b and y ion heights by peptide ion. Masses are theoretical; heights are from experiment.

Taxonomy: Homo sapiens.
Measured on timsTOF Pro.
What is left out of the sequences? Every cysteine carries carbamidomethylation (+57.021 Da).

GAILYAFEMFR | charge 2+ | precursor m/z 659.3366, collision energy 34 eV
453.228 | 54 (y3); 582.270 | 30 (y4);
729.339 | 21 (y5); 800.376 | 100 (y6);
963.439 | 57 (y7); 1076.523 | 80 (y8)

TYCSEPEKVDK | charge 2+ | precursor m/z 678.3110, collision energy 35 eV
265.118 | 93 (b2); 425.149 | 80 (b3);
489.303 | 20 (y4); 641.224 | 89 (b5);
715.398 | 100 (y6); 844.441 | 44 (y7);
931.473 | 21 (y8); 1091.504 | 74 (y9)

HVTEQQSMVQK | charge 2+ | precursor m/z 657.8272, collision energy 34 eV
592.312 | 63 (y5); 595.283 | 67 (b5);
810.374 | 63 (b7); 848.429 | 38 (y7);
941.415 | 73 (b8); 977.472 | 47 (y8);
1040.483 | 92 (b9); 1078.520 | 11 (y9);
1177.588 | 100 (y10)

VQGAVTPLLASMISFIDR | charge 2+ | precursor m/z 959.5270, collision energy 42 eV
228.134 | 72 (b2); 455.261 | 100 (b5);
556.309 | 96 (b6); 879.530 | 62 (b9);
881.455 | 34 (y7); 950.567 | 92 (b10);
968.487 | 84 (y8); 1039.524 | 85 (y9);
1362.745 | 82 (y12)

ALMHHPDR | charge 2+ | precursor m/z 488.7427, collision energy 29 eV
387.199 | 91 (y3); 453.228 | 100 (b4);
524.258 | 52 (y4); 590.287 | 92 (b5);
661.316 | 69 (y5); 792.357 | 76 (y6)

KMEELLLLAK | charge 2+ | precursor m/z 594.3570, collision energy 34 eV
444.318 | 44 (y4); 557.402 | 73 (y5);
631.312 | 50 (b5); 670.486 | 47 (y6);
744.396 | 62 (b6); 799.529 | 59 (y7);
857.480 | 86 (b7); 928.571 | 75 (y8);
970.564 | 80 (b8); 1041.601 | 70 (b9);
1059.612 | 100 (y9)

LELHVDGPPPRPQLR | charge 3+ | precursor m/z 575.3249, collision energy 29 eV
243.134 | 35 (b2); 288.203 | 34 (y2);
431.227 | 43 (b8++); 432.264 | 38 (y7++);
493.277 | 4 (b4); 509.301 | 100 (y9++);
513.314 | 34 (y4); 566.815 | 42 (y10++);
592.345 | 23 (b5); 616.349 | 55 (y11++);
684.878 | 25 (y12++); 707.372 | 33 (b6);
741.420 | 54 (y13++); 764.394 | 41 (b7);
1017.595 | 29 (y9)